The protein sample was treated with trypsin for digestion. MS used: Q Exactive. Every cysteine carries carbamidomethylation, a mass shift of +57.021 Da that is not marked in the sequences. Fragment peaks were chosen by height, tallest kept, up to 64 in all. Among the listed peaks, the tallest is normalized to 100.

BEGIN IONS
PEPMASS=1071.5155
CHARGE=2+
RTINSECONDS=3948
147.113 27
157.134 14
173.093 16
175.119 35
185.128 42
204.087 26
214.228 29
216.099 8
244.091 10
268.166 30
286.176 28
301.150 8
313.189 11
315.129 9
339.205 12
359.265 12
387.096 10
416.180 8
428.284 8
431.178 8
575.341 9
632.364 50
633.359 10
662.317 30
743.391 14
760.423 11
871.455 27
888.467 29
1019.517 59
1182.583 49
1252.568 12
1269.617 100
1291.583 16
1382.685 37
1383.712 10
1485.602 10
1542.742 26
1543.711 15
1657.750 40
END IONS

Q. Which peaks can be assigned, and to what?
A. y11 (1269.62); y9 (1019.52); y6 (632.36); y10 (1182.58); b2 (185.13); y14 (1657.75); y12 (1382.69); b3-H2O (268.17); y8 (888.47); b3 (286.18); y8-NH3 (871.46); y1 (147.11); y13 (1542.74); internal AT (173.09); y7-NH3 (743.39); a2 (157.13); y11-NH3 (1252.57); y3 (359.27); b4-H2O (339.21); y7 (760.42); internal QD (244.09); y5 (575.34); internal AQD (315.13); internal TAQ (301.15); internal QD-CO (216.10); internal TAQD (416.18)

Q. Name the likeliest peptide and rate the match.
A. IATAQDCLSYMQQGSELVK
Reliability: very strong, 99%
Other candidates: none

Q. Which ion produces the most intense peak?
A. The annotation at m/z 1269.617 is y11, which stands for the last 11 residues (SYMQQGSELVK), charge 1+.